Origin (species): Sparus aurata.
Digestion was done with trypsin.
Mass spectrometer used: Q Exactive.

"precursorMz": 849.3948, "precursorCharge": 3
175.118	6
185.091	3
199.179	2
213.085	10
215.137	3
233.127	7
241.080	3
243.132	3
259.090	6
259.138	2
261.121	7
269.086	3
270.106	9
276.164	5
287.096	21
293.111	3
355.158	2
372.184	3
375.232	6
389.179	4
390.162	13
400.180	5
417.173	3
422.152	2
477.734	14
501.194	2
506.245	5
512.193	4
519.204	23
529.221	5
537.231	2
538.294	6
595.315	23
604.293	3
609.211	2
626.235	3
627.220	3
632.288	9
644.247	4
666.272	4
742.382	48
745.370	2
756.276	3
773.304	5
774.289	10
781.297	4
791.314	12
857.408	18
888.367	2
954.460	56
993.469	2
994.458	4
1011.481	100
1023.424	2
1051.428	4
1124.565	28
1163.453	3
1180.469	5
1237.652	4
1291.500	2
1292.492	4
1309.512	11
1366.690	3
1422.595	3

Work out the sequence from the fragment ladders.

At charge 3+, a precursor m/z of 849.3948 gives a neutral mass of 2545.163 Da.

The y series is read from the C-terminus and starts from water plus a proton (19.018):
y1 175.118: +156.100 = R
y2 276.164: +101.046 = T
y3 375.232: +99.068 = V
y4 538.294: +163.062 = Y
y5 595.315: +57.021 = G
y6 742.382: +147.067 = F
y7 857.408: +115.026 = D
y8 954.460: +97.052 = P
y9 1011.481: +57.021 = G
y10 1124.565: +113.084 = L/I
y11 1237.652: +113.087 = L/I
y12 1366.690: +129.038 = E
From the final y ion to the whole peptide (MH+): 1179.48 = an unread stretch

The b ladder begins at 1.007 (a proton) and is read from the N-terminus:
b ion 287.096: +286.089 = an unread stretch
b ion 400.180: +113.084 = L/I
b ion 529.221: +129.041 = E
b ion 644.247: +115.026 = D
b ion 791.314: +147.067 = F
b ion 888.367: +97.053 = P
b ion 1051.428: +163.061 = Y
b ion 1180.469: +129.041 = E
b ion 1309.512: +129.043 = E
b ion 1422.595: +113.083 = L/I

Result: <gap 286.089>LEDFPYEELLGPDFGYVTR, incomplete where a mass is shown. I and L are not distinguished.

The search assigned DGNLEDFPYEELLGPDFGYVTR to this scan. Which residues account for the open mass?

- DGN: calculated 286.091, observed 286.089
Peptide mass: 2545.165 Da (calculated).

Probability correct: 99%
Assignments:
175.12 → y1
185.09 → internal-PD-CO
213.09 → internal-PD
215.14 → internal-LE-CO
233.13 → internal-PY-CO
241.08 → internal-EE-H2O
243.13 → internal-LE
259.09 → internal-EE
259.14 → y2-NH3
261.12 → internal-PY
269.09 → b3-H2O
270.11 → internal-GPD
276.16 → y2
287.10 → b3
293.11 → internal-YE
372.18 → a4
375.23 → y3
390.16 → internal-PYE
400.18 → b4
417.17 → internal-GPDF
422.15 → internal-YEE
477.73 → y8^2+
506.25 → y9^2+
512.19 → b5-NH3
519.20 → internal-PYEE
529.22 → b5
537.23 → internal-FPYE
538.29 → y4
595.32 → y5
626.24 → b6-H2O
627.22 → b6-NH3
632.29 → internal-PYEEL
644.25 → b6
742.38 → y6
745.37 → internal-PYEELL
773.30 → b7-H2O
774.29 → b7-NH3
791.31 → b7
857.41 → y7
888.37 → b8
954.46 → y8
993.47 → y9-H2O
994.46 → y9-NH3
1011.48 → y9
1051.43 → b9
1124.57 → y10
1163.45 → b10-NH3
1180.47 → b10
1237.65 → y11
1291.50 → b11-H2O
1292.49 → b11-NH3
1309.51 → b11
1366.69 → y12
1422.60 → b12